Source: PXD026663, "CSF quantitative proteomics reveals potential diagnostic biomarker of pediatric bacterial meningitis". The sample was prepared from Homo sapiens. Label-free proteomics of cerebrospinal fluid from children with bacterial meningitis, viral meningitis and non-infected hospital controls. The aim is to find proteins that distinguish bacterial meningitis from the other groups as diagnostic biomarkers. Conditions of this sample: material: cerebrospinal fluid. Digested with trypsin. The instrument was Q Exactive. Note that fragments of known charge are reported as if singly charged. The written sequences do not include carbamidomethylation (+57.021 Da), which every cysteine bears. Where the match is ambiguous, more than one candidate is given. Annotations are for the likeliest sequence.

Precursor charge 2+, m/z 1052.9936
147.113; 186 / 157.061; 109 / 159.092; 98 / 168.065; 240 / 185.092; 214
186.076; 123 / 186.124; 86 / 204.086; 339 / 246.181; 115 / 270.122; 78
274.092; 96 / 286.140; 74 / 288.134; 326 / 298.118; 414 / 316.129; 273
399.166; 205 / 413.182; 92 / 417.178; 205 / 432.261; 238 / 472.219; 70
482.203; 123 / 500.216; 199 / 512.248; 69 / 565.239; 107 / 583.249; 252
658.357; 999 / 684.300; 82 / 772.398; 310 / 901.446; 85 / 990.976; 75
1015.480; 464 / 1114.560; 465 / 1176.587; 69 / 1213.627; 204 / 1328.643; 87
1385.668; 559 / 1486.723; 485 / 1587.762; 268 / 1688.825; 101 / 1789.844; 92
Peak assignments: [(147.113, "y1"), (159.092, "imm W"), (246.181, "y2"), (288.134, "a2"), (298.118, "b2-18"), (316.129, "b2"), (399.166, "b3-18"), (413.182, "PEW internal"), (417.178, "b3"), (432.261, "y3"), (500.216, "b4-18"), (512.248, "PEWV internal"), (658.357, "y5"), (772.398, "y6"), (901.446, "y7"), (1015.480, "y8"), (1114.560, "y9"), (1213.627, "y10"), (1328.643, "y11"), (1385.668, "y12"), (1486.723, "y13"), (1587.762, "y14"), (1688.825, "y15"), (1789.844, "y16")]
Best match: EWTTTTGDVVNENPEWVK
How sure: almost certain
PTMs: none
Elemental formula: C93H137N23O33
Calculated mass: 2103.9749 Da
Precursor mass error: -1.1 ppm
Explained intensity: 75%
Bonds covered: 15 of 17
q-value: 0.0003
Source protein: Soluble calcium-activated nucleotidase 1 (CANT1, Q8WVQ1)
Residues: 232-249
Organism: Homo sapiens
Measured neutral mass: 2103.973 Da
Residues whose order the peaks leave open: E1-W2, P14-E15